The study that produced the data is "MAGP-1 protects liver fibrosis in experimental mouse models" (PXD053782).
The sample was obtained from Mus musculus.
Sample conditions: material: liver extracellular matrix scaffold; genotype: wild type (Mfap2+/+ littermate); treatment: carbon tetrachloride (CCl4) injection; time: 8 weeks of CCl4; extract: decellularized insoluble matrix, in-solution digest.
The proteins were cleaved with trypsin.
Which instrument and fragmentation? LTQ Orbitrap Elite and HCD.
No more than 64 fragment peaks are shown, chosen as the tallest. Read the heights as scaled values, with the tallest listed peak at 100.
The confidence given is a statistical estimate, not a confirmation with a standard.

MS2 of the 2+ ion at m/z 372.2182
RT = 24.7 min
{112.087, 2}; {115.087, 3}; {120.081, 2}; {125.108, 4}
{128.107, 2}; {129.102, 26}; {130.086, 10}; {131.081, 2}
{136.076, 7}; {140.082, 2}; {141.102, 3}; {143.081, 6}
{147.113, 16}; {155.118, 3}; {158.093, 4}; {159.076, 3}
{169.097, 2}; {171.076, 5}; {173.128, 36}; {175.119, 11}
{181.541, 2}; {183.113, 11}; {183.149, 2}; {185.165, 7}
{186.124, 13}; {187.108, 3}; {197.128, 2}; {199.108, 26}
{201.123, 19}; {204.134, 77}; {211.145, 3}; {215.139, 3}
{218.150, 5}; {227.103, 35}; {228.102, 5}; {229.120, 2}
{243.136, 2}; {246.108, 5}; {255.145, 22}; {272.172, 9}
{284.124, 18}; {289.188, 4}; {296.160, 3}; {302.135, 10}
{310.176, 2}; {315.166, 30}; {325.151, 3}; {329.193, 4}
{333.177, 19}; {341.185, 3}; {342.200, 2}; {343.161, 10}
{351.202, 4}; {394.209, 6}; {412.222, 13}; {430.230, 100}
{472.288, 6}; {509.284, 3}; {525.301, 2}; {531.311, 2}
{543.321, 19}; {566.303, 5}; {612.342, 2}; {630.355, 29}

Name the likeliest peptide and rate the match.
  LSIPEGK | very high

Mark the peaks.
y1-H2O 129.102 | y1-NH3 130.086 | y1 147.113 | a2 173.128 | b2-H2O 183.113 | internal IP-CO 183.149 | y2-H2O 186.124 | y2-NH3 187.108 | internal PE-CO 199.108 | b2 201.123 | y2 204.134 | internal IP 211.145 | internal PE 227.103 | internal PEG 284.124 | y3-H2O 315.166 | y3 333.177 | y4-H2O 412.222 | y4 430.230 | y5-H2O 525.301